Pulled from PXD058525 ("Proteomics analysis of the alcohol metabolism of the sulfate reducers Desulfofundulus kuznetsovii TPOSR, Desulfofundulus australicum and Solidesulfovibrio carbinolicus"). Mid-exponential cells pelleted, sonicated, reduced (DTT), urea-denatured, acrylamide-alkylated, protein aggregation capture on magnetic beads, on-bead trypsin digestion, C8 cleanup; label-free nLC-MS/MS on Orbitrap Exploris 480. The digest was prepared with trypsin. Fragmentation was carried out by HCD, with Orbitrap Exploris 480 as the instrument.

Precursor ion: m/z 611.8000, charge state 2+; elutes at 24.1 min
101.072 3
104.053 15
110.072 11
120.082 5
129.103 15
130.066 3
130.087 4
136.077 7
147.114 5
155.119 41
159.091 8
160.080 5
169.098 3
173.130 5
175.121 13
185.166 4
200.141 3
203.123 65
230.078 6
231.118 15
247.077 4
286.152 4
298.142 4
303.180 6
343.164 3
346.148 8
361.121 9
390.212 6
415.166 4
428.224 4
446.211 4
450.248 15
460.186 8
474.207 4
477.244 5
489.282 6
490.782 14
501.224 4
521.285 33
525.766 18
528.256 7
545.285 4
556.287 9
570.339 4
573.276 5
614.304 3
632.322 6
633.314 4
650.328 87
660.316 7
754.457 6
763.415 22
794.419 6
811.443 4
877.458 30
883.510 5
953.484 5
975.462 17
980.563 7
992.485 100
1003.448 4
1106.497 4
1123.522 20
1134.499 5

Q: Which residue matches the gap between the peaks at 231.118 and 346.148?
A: The spacing of 115.030 matches aspartate (D), whose residue mass is 115.027.

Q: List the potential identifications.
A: VMDNIEAFQR (confidence 99%)

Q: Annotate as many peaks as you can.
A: Q immonium 101.072; M immonium 104.053; F immonium 120.082; y1 175.121; a2 203.123; int(DN) 230.078; b2 231.118; int(MD) 247.077; y2-NH3 286.152; y2 303.180; int(DNI) 343.164; b3 346.148; int(MDN) 361.121; y3 450.248; b4 460.186; int(MDNI) 474.207; y4 521.285; b5 573.276; y5-H2O 632.322; y5 650.328; y6 763.415; y7 877.458; y8-NH3 975.462; y8 992.485; y9-NH3 1106.497; y9 1123.522
Probably co-isolated: SGVPEALLQPGR, 2+, precursor 612.34. Ions: y5 570.339; y7 754.457; y8 883.510; y9 980.563